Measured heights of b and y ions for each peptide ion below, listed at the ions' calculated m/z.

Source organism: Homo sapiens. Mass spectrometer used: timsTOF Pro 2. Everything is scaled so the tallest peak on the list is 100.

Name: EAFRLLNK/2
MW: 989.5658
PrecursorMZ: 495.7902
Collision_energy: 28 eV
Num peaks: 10
261.156 52 y2
374.240 60 y3
487.324 15 y4
504.257 46 b4
617.341 39 b5
643.425 26 y5
730.425 100 b6
790.493 51 y6
844.468 81 b7
861.531 20 y7

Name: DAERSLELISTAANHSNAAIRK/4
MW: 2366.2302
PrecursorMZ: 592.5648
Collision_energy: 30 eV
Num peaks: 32
303.214 24 y2
380.227 25 y7++
401.190 21 b7++
416.298 15 y3
457.733 36 b8++
472.215 17 b4
487.335 23 y4
505.778 26 y9++
541.297 43 y10++
557.791 16 b10++
558.372 15 y5
559.247 19 b5
576.815 68 y11++
608.314 23 b11++
627.339 53 y12++
670.855 77 y13++
672.331 22 b6
672.415 15 y6
679.352 29 b13++
727.397 39 y14++
736.373 29 b14++
759.447 19 y7
783.939 15 y15++
801.374 63 b7
848.460 24 y16++
896.506 14 y8
914.458 100 b8
1010.549 20 y9
1027.542 11 b9
1081.586 27 y10
1114.574 6 b10
1152.623 2 y11

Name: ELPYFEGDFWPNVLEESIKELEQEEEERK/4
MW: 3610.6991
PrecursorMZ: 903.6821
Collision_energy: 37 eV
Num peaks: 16
243.134 46 b2
340.187 53 b3
503.250 47 b4
650.318 12 b5
723.857 92 y11++
779.361 58 b6
819.384 84 y6
888.437 100 y14++
951.409 56 b8
952.958 60 y15++
1009.500 37 y16++
1098.478 34 b9
1116.056 8 y18++
1164.582 50 y19++
1268.618 35 b21++
1284.557 39 b10

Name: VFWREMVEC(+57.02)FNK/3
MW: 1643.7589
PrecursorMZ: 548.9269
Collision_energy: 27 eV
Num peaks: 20
247.144 8 b2
261.156 12 y2
359.687 8 b5++
398.687 11 y6++
408.224 6 y3
425.207 12 b6++
474.742 10 b7++
568.255 18 y4
589.325 8 b4
606.779 13 y9++
697.297 43 y5
699.818 100 y10++
718.367 25 b5
773.352 81 y11++
796.366 7 y6
849.408 14 b6
927.406 13 y7
948.476 14 b7
1056.449 8 y8
1077.519 7 b8

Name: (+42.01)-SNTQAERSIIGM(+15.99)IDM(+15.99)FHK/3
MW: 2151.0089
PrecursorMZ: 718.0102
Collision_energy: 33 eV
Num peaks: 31
244.093 37 b2
284.172 31 y2
345.140 25 b3
415.194 100 b7++
431.240 16 y3
458.710 44 b8++
477.215 24 y7++
505.725 59 y8++
544.236 41 b5
562.267 44 y9++
571.794 42 b10++
578.276 34 y4
600.304 55 b11++
673.279 24 b6
693.302 21 y5
740.376 38 y12++
804.897 57 y13++
806.387 35 y6
829.380 17 b7
840.416 43 y14++
904.445 38 y15++
916.412 36 b8
953.422 44 y7
954.969 38 y16++
1010.443 30 y8
1011.990 54 y17++
1029.496 15 b9
1123.527 18 y9
1142.580 24 b10
1199.601 20 b11
1236.612 14 y10

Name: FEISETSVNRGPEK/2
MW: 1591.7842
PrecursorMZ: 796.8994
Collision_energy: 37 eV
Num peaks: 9
277.118 78 b2
390.202 53 b3
586.331 66 y5
700.374 10 y6
707.325 59 b6
799.442 77 y7
987.522 64 y9
1116.564 59 y10
1203.596 100 y11

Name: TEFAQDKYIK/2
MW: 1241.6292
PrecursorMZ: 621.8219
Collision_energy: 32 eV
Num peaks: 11
231.098 71 b2
378.166 100 b3
449.203 79 b4
551.355 72 y4
666.382 64 y5
692.289 95 b6
794.441 60 y6
820.384 41 b7
865.478 31 y7
983.447 74 b8
1012.546 47 y8

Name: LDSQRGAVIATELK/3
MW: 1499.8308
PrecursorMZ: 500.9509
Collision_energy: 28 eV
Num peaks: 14
389.239 30 y3
490.287 19 y4
561.324 17 y5
593.351 22 y11++
621.328 20 b12++
636.867 100 y12++
657.331 18 b6
674.408 33 y6
694.381 67 y13++
728.369 17 b7
827.437 36 b8
901.535 19 y9
940.521 21 b9
1241.648 18 b12